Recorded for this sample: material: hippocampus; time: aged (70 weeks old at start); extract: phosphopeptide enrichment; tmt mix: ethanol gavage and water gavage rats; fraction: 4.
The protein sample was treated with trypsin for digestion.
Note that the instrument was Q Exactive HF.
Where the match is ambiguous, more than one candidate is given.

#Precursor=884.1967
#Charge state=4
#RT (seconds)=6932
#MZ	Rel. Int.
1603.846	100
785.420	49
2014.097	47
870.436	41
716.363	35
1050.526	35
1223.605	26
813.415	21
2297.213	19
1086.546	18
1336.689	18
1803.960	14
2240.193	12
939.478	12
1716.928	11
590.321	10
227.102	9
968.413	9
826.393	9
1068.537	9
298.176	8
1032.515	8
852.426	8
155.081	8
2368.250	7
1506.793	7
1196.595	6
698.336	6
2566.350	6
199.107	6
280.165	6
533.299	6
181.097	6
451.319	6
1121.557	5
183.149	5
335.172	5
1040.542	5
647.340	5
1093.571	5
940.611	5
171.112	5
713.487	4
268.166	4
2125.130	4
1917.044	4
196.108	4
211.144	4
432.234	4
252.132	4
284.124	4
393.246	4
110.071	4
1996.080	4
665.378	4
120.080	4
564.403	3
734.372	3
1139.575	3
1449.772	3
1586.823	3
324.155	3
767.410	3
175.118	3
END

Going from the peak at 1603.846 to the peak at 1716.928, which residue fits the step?
Peak-to-peak difference 113.082; matches leucine or isoleucine (L/I), residue mass 113.084.

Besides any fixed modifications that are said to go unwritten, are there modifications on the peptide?
Yes - a TMTpro tag on the N-terminus and phosphorylation on S7.

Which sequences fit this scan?
1. [TMTpro]-GGGGGGS[Phospho]PGPTAGPEPLSLPGILHFIQHEWAR - almost certain

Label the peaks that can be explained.
m/z 110.071: imm(H)
m/z 120.080: imm(F)
m/z 155.081: internal PG
m/z 171.112: internal GI
m/z 175.118: y1
m/z 181.097: internal PT-H2O
m/z 183.149: internal PL-CO
m/z 199.107: internal PT
m/z 211.144: internal PL
m/z 227.102: internal PE
m/z 252.132: internal PGP
m/z 268.166: internal LPG
m/z 280.165: internal PLS-H2O
m/z 284.124: internal GPE
m/z 298.176: internal PLS
m/z 324.155: internal PEP
m/z 432.234: y3
m/z 533.299: b4
m/z 590.321: b5
m/z 647.340: b6
m/z 665.378: internal PGILHF
m/z 698.336: y5
m/z 716.363: b7-H3PO4
m/z 813.415: b8-H3PO4
m/z 826.393: y6
m/z 870.436: b9-H3PO4
m/z 939.478: y7
m/z 968.413: b9
m/z 1068.537: b11-H3PO4
m/z 1086.546: y8
m/z 1139.575: b12-H3PO4
m/z 1196.595: b13-H3PO4
m/z 1223.605: y9
m/z 1336.689: y10
m/z 1449.772: y11
m/z 1506.793: y12
m/z 1586.823: y13-NH3
m/z 1603.846: y13
m/z 1716.928: y14
m/z 1803.960: y15
m/z 1917.044: y16
m/z 1996.080: y17-H2O
m/z 2014.097: y17
m/z 2125.130: y18-H2O
m/z 2240.193: y19
m/z 2297.213: y20
m/z 2368.250: y21
m/z 2566.350: y23